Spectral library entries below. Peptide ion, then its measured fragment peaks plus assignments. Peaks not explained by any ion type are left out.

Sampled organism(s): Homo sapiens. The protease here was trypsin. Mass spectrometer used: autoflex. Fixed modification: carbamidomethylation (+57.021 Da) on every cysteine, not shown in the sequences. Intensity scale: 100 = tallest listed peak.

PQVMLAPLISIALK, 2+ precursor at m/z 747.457
198.125 [12%] "a2"
226.117 [52%] "b2"
325.185 [58%] "b3"
428.231 [15%] "a4"
456.229 [43%] "b4"
569.307 [37%] "b5"
612.357 [7%] "a6"
640.348 [84%] "b6"
698.932 [12%] "y13^2"
738.940 [16%] "p-17^2"
739.446 [19%] "p-17^2+i"
757.516 [12%] "y7"
836.554 [8%] "y8-18"
854.570 [100%] "y8"
925.607 [60%] "y9"
1038.685 [56%] "y10"
1169.735 [49%] "y11"
1268.819 [16%] "y12"
1269.814 [18%] "y12+i"
Posterior probability: 99%